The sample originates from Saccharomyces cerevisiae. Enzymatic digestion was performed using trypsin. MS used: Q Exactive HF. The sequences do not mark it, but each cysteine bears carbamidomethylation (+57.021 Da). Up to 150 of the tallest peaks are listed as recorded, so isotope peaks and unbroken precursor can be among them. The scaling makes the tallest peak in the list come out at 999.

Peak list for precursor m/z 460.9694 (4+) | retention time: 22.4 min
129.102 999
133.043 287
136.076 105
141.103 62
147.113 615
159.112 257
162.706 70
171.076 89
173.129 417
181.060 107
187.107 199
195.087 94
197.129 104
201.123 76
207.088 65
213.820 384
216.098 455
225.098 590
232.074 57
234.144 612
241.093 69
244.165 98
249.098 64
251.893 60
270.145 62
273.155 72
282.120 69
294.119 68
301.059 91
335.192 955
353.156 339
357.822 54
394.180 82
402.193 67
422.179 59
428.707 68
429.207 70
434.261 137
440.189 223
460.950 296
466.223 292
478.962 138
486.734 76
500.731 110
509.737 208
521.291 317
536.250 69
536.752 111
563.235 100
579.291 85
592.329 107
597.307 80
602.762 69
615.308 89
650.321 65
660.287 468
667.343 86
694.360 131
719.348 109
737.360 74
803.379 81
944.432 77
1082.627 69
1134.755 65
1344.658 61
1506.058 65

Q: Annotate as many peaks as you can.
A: y1 147.113; y2 234.144; y3 335.192; y4 434.261; y5 521.291; y6 592.329; b2 216.098; b3 353.156; b4 440.189; b6 650.321; b7 737.360; b9++ 466.223; b10++ 509.737; y1-H2O 129.102; b4-H2O 422.179; b7-H2O 719.348; b8-H2O++ 428.707; b10-H2O++ 500.731; b11-H2O++ 536.250; internal SV-CO 159.112; internal IS-CO 173.129; internal SV 187.107; internal HG 195.087; internal IS 201.123; internal HS-H2O 207.088; internal HS 225.098; internal AC 232.074; internal SHG 282.120; internal PISHGS 579.291; imm(C(cam)) 133.043; b8-H2O++ isotope 429.207

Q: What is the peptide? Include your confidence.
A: SQHSPISHGSACASVTSK
Assignment confidence: 99%

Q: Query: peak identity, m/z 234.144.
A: That's y2 at m/z 234.144, in other words the last 2 residues (SK), charge 1+.

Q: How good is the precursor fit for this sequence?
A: The mass error is -2.6 ppm, as the calculated m/z is 460.9706.

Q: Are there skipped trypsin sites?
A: None.